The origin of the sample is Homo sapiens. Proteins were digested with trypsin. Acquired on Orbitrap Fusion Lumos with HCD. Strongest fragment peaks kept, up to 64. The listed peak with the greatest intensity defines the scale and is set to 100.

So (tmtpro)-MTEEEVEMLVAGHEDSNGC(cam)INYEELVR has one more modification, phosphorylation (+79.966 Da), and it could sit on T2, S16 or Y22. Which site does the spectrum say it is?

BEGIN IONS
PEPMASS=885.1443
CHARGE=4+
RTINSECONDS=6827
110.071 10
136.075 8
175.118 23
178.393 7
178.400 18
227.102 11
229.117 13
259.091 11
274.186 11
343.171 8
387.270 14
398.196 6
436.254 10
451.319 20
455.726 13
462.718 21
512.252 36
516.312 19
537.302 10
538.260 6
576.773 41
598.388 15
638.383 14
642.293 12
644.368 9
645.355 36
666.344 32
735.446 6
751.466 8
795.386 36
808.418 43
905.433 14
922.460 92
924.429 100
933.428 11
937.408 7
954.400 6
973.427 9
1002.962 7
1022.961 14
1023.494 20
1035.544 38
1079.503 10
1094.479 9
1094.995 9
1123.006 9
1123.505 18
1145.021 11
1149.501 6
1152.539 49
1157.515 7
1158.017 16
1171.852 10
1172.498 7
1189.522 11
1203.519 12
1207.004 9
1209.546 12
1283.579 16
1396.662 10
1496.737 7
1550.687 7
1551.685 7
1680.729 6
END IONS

The assignment to S16 agrees with y6 at 808.418, y7 at 922.460 and y8 at 1035.544, while the assignment to Y22 does not. A modification at S16 accounts for b4 at 795.386, b5 at 924.429 and b7 at 1152.539, whereas one at T2 does not. Modification site S16, peptide (tmtpro)-MTEEEVEMLVAGHEDS(ph)NGC(cam)INYEELVR.

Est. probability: 99%
Labelled peaks: imm H (110.07) | imm Y (136.08) | y1 (175.12) | internal EV (229.12) | internal EE (259.09) | y2 (274.19) | y3 (387.27) | b1 (436.25) | y4 (516.31) | b2 (537.30) | y5 (645.36) | b3 (666.34) | b4 (795.39) | y6 (808.42) | y7-NH3 (905.43) | y7 (922.46) | b5 (924.43) | y16-H3PO4^2+ (937.41) | b15^2+ (1002.96) | b6 (1023.49) | y8 (1035.54) | b18-H3PO4^2+ (1123.01) | b18-H3PO4^2+ M+1 (1123.51) | b7 (1152.54) | b8 (1283.58) | b9 (1396.66) | y13-H3PO4 (1550.69) | y13-H3PO4 M+1 (1551.69)